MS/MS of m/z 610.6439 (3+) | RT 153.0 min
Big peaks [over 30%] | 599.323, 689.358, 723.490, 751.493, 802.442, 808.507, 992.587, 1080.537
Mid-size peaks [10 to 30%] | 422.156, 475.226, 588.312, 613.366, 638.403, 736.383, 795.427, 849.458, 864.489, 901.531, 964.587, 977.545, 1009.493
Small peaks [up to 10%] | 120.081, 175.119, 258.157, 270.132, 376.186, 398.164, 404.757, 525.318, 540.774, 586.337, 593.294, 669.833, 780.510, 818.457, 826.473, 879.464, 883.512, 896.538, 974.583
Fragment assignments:
- 175.119: y1 +R
- 599.323: y5
- 736.383: y6 +H
- 849.458: y7 +L
- 1009.493: y8 +C[+57.0215]
- 1080.537: y9 +A
- 540.774: y9(2+)
- 376.186: b3 +LFD
- 669.833: y11-NH3(2+)
- 120.081: imm F
Putative peptide: LFDVQFAC[+57.0215]LHPQQAR (99%)
Modified residues: carbamidomethylation on C8; Chemical formula: C82H124N24O22S; Calculated monoisotopic mass: 1828.9043 Da; Backbone bonds with an ion: 7 of 14; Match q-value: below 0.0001; Species: Toxoplasma gondii; Measured neutral mass: 1828.910 Da; Order not fixed by the main ion series: L1-D3, V4-F6, P11-A14

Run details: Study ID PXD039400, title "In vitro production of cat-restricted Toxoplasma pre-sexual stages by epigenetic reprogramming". The study's record names Homo sapiens and Toxoplasma gondii RH. Recorded for this sample: strain: RH AP2XII-1 mAID / AP2XI-2 mAID; material: infected human foreskin fibroblast cells; genotype: AP2XII-1 and AP2XI-2 conditional double knockdown (auxin-inducible degron); treatment: indole-3-acetic acid (AP2 depletion); time: 48 h; medium: DMEM with 10% fetal bovine serum. The peptides result from digestion with trypsin. The instrument used was Q Exactive HF.